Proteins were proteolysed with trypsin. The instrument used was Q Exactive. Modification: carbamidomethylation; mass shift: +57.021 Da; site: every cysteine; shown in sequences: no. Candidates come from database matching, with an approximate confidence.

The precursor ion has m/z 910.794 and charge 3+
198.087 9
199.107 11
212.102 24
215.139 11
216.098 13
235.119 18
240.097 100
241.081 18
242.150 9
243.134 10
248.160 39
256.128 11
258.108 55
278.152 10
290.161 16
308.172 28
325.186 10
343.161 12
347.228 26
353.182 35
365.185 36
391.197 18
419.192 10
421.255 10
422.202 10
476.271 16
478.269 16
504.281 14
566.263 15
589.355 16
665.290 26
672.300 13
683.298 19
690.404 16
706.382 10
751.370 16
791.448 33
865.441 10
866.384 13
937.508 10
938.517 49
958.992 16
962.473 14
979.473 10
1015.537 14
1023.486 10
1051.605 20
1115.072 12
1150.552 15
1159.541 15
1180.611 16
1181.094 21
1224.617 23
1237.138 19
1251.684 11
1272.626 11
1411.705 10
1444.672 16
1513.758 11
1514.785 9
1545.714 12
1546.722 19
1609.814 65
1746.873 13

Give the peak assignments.
198.087 (internal-NT-H2O); 199.107 (internal-PT); 215.139 (internal-TI); 216.098 (internal-NT); 235.119 (internal-HP); 240.097 (b2-H2O); 241.081 (b2-NH3); 242.150 (internal-QL); 243.134 (internal-EI); 248.160 (y2); 258.108 (b2); 308.172 (internal-GIH); 343.161 (internal-LDN); 347.228 (y3); 353.182 (b3-H2O); 421.255 (internal-IGIH); 476.271 (y4); 589.355 (y5); 672.300 (internal-PTCAEI); 683.298 (b6-H2O); 690.404 (y6); 791.448 (y7); 938.517 (y8); 958.992 (y17++); 1015.537 (y18++); 1051.605 (y9); 1237.138 (y22++); 1251.684 (y11); 1411.705 (y12); 1609.814 (y14); 1746.873 (y15)

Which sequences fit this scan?
1) EQLDNTIGIHPTCAEIFTTLEVTK (confidence 99%)

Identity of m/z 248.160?
m/z 248.160 is y2: the last 2 residues (TK), charge 1+.

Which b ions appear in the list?
b2.